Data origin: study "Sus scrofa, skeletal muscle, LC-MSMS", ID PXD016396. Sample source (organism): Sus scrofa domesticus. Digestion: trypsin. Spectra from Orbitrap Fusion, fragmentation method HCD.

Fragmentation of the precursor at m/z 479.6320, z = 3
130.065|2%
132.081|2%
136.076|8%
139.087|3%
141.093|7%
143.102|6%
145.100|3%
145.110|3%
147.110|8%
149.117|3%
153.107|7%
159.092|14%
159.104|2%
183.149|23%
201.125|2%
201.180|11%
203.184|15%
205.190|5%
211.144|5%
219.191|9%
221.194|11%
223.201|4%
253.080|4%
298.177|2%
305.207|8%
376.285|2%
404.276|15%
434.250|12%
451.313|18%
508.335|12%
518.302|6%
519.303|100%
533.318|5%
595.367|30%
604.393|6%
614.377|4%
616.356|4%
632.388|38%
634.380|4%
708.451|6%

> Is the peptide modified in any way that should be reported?
Yes, specifically an iTRAQ 8-plex tag on the N-terminus and an iTRAQ 8-plex tag on K8.

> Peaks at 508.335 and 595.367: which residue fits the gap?
The spacing of 87.032 matches serine (S), whose residue mass is 87.032.

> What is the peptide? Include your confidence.
(itraq8)-VDIPISGK(itraq8)
Confidence: 99%

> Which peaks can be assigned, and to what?
451.313: y1 | 508.335: y2 | 595.367: y3 | 708.451: y4 | 404.276: b1 | 519.303: b2 | 632.388: b3 | 614.377: b3-18 | 376.285: a1 | 604.393: a3 | 183.149: int(IP-28) | 211.144: int(IP) | 305.207: cleaved tag

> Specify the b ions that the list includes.
b1, b2 and b3.

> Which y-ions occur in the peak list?
y1, y2, y3 and y4.